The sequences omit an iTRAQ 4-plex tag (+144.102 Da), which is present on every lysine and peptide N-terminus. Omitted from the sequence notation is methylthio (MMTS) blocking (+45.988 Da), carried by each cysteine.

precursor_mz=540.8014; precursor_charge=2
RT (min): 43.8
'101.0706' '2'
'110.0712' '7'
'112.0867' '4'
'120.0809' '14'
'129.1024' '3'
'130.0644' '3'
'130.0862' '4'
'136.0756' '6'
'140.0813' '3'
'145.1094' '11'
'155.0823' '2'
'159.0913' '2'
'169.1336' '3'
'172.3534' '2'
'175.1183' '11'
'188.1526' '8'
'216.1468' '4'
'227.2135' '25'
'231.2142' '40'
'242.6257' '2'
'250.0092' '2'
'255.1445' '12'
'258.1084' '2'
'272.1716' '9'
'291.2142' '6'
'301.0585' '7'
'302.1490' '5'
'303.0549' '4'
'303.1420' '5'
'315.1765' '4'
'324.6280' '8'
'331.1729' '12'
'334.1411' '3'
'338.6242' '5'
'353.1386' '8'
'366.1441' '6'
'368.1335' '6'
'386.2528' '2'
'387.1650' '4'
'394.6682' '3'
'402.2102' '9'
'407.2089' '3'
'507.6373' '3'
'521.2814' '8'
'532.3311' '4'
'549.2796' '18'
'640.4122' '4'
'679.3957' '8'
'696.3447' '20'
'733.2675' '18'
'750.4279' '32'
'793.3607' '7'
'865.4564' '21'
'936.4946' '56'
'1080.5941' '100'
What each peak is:
| m/z | ion |
|---|---|
| 112.0867 | imm. R-NH3 |
| 120.0809 | imm. F |
| 145.1094 | tag ion |
| 175.1183 | y1 |
| 188.1526 | a1 |
| 216.1468 | b1 |
| 255.1445 | y2-NH3 |
| 272.1716 | y2 |
| 331.1729 | b2 |
| 334.1411 | internal-DAF |
| 402.2102 | b3 |
| 521.2814 | a4 |
| 532.3311 | y4 |
| 549.2796 | b4 |
| 679.3957 | y5 |
| 696.3447 | b5 |
| 750.4279 | y6 |
| 865.4564 | y7 |
| 1080.5941 | parent |
Possible identities:
- ADAFFIPR [99%]
Modifications: only the fixed ones; Formula: C49[13C]3H77N12[15N]O12; Calculated mass: 1079.5886 Da; Precursor error: -0.3 ppm; Matched intensity: 53%

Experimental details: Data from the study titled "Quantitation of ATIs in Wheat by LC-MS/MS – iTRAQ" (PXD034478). Organisms in this study: Triticum aestivum and Triticum turgidum subsp. durum. Conditions of this sample: material: wholemeal flour (grain); extract: total extractable protein (50% 1-propanol, Tris-HCl, DTT), tryptic peptides; itraq mix: control cultivar (114, 116) and ATI-silenced line (115, 117). Digestion: trypsin. Run on Q Exactive HF.